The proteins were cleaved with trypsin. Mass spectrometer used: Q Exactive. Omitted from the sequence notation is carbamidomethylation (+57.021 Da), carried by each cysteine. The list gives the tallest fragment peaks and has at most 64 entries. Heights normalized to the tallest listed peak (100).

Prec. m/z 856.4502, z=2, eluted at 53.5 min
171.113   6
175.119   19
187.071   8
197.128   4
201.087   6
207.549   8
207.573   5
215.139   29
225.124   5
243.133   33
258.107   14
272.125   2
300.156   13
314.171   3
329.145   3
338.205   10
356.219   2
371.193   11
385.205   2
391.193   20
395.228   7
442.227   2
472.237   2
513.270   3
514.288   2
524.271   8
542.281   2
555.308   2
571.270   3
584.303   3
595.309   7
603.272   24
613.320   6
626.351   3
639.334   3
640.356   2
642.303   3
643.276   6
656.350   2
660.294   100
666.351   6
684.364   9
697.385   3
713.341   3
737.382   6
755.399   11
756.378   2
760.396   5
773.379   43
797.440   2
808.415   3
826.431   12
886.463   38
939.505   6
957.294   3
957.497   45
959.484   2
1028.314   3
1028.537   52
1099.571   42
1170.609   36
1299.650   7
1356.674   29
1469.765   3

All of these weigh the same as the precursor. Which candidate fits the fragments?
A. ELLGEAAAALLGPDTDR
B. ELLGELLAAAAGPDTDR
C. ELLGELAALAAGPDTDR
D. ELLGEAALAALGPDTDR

ELLGEAAAALLGPDTDR, option A. A count of matched b and y ions gives 21 for A, 11 for B, 12 for C and 18 for D.

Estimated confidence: almost certain
Matched peaks: 660.294 (y_6) | 1028.537 (y_10) | 957.497 (y_9) | 773.379 (y_7) | 1099.571 (y_11) | 886.463 (y_8) | 1170.609 (y_12) | 243.133 (b_2) | 1356.674 (y_14) | 215.139 (a_2) | 603.272 (y_5) | 391.193 (y_3) | 175.119 (y_1) | 258.107 (internal GEA) | 300.156 (internal LGE) | 826.431 (b_9) | 755.399 (b_8) | 371.193 (internal LGEA) | 338.205 (b_3-H2O) | 684.364 (b_7) | 524.271 (b_5-H2O) | 187.071 (internal GE) | 595.309 (b_6-H2O) | 1299.650 (y_13) | 395.228 (b_4-H2O) | 171.113 (internal LG) | 613.320 (b_6) | 737.382 (b_8-H2O) | 939.505 (b_10) | 666.351 (b_7-H2O) | 201.087 (internal EA) | 225.124 (b_2-H2O) | 329.145 (internal GEAA) | 1469.765 (y_15) | 808.415 (b_9-H2O) | 356.219 (b_3) | 272.125 (internal EAA) | 514.288 (a_5) | 542.281 (b_5)